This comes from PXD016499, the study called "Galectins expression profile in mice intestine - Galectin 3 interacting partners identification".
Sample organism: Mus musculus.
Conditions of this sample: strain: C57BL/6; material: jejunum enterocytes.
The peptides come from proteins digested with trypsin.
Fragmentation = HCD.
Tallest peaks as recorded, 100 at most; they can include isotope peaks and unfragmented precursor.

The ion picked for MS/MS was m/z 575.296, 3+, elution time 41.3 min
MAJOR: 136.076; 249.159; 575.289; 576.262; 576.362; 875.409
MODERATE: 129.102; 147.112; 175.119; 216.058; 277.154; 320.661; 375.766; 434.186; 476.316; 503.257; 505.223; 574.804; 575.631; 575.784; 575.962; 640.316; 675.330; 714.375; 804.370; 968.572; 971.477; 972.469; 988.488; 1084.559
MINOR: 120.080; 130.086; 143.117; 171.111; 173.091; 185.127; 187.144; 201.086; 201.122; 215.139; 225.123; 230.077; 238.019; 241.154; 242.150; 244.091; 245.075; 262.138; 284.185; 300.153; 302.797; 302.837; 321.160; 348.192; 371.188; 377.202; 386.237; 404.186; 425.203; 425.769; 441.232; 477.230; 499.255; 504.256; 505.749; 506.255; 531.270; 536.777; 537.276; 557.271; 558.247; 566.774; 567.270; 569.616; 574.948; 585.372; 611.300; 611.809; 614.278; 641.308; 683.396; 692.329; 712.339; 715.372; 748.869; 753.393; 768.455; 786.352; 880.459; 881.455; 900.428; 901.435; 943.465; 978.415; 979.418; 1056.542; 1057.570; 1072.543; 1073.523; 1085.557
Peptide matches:
1) IDRLTDEGAIHVNDR: firm
Elemental formula: C71H118N24O26
Calculated monoisotopic mass: 1722.8649 Da
Protein: SEC24 homolog B, COPII coat complex component (Sec24b, Q80ZX0)
Location: 1107-1121
Taxon: Mus musculus
Neutral mass: 1722.866 Da
Ion assignments: y1 = 175.119, a2 = 201.122, y5^2 = 320.661, y5^2 M+1 = 321.160, y6^2 = 377.202, y3 = 404.186, y8^2 = 441.232, b9-H2O^2 = 477.230, y13^3 = 499.255, y4 = 503.257, y4 M+1 = 504.256, y9^2 = 505.749, y9^2 M+1 = 506.255, parent-NH3^3 = 569.616, parent^3 = 575.289, b11^2 = 611.300, y5 = 640.316, b6 = 714.375, b6 M+1 = 715.372, y6 = 753.393, b8 = 900.428, b8 M+1 = 901.435, b9 = 971.477, b10 = 1084.559, b10 M+1 = 1085.557
Likely co-fragmented peptide: YLAEVAAGDDK [z=2] - y1 = 147.112, y2 = 262.138, b2 = 277.154, b3 = 348.192, y4 = 434.186, y5 = 505.223, y6 = 576.262, y7 = 675.330, y8 = 804.370, y9 = 875.409, y10 = 988.488